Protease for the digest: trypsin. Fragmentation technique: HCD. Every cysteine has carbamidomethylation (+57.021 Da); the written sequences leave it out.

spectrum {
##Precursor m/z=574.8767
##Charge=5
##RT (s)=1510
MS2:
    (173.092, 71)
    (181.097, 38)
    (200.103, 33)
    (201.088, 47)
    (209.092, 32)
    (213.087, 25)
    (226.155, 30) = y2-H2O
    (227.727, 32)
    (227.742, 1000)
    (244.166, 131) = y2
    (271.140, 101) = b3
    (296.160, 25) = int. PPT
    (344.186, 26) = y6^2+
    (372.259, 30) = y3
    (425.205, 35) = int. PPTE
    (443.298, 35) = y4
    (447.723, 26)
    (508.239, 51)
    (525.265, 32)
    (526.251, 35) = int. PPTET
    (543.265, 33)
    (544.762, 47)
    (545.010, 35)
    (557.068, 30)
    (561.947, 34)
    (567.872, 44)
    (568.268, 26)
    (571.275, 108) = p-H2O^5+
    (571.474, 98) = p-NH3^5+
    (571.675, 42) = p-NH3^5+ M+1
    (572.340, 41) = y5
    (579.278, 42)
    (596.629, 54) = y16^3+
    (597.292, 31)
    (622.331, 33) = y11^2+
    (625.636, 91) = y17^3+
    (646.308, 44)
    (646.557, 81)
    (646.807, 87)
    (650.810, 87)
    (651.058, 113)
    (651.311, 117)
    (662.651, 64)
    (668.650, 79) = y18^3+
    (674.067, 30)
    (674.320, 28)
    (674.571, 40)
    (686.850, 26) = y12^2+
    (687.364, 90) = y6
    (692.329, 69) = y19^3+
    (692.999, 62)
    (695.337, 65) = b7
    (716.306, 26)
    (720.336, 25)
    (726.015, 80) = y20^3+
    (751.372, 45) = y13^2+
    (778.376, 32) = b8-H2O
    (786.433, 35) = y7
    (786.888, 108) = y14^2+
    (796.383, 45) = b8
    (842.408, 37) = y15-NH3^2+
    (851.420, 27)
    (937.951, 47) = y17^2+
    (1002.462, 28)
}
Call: AAQPPTETAESSQAEEEKEAVDEAKPK
Estimated probability: 99%
Close rivals: -
PTMs: none
Precursor mass error: +0.2 ppm
Matched intensity: 39%
Bond coverage: 16 of 26
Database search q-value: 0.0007
Precursor neutral mass: 2869.347 Da